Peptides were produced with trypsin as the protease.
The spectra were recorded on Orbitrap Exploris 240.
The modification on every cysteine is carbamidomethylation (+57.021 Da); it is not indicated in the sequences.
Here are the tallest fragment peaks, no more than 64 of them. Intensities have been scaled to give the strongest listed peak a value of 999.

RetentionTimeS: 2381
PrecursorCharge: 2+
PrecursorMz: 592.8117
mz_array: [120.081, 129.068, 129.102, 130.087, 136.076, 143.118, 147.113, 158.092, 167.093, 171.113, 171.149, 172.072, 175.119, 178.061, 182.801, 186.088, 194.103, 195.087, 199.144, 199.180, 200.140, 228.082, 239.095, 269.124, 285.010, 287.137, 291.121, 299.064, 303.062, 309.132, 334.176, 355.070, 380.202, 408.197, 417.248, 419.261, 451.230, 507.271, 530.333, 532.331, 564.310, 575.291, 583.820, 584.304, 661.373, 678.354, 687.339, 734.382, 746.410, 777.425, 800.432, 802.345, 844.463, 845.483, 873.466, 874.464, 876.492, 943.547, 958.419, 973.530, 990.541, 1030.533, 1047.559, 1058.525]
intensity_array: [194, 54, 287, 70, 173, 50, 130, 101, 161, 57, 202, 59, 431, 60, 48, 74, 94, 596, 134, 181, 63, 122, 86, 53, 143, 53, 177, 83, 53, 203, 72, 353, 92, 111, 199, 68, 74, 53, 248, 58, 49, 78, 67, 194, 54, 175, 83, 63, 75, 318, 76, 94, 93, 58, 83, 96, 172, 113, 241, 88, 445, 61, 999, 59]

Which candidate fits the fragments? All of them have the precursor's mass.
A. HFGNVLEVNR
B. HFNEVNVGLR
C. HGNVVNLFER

Candidate C. Matched ions (b and y): 2 for A, 2 for B and 13 for C.

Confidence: 99%
Interpreted peaks:
175.119,y1+
451.230,y3+
564.310,y4+
678.354,y5+
777.425,y6+
876.492,y7+
990.541,y8+
1047.559,y9+
195.087,b2+
309.132,b3+
408.197,b4+
507.271,b5+
734.382,b7+
158.092,y1-NH3+
287.137,y2-NH3+
1030.533,y9-NH3+
291.121,b3-H2O+
167.093,a2+
380.202,a4+
584.304,precursor-NH3++
171.149,int(VV-CO)
172.072,int(GN)
199.144,int(VV)
120.081,imm. F